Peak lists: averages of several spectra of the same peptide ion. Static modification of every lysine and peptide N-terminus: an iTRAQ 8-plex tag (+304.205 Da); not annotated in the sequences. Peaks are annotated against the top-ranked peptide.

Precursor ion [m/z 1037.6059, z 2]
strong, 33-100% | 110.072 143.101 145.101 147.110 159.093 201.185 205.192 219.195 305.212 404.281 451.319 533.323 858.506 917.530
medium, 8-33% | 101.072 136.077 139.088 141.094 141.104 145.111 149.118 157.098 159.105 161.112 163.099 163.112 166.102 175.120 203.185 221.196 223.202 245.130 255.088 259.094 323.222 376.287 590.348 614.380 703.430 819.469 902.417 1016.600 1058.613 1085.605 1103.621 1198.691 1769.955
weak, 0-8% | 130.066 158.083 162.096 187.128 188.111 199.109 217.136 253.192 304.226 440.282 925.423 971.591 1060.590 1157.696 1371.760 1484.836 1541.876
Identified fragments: 136.077 Imm-Y; 305.212 tag ion; 376.287 a1; 404.281 b1; 451.319 y1; 533.323 b2; 590.348 b3; 614.380 y2; 703.430 b4; 858.506 y4; 917.530 b6; 971.591 y5; 1016.600 b7; 1058.613 y6; 1085.605 b8-18; 1103.621 b8; 1157.696 y7; 1198.691 b9-18; 1371.760 y9; 1484.836 y10; 1541.876 y11
Leading candidate: VEGIDVVSLPFYK (near certain, 99%)
Elemental formula: C84[13C]14H156N20[15N]2O26 | Calculated mass: 2073.1972 Da | Intensity explained: 38% | Bond coverage: 10 of 12 | From protein: tRNA sulfurtransferase (thiI, P77718) | Residues the ladder does not order: D5-V6, P10-F11

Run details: The sample originates from Escherichia coli. Spectra were acquired by HCD fragmentation.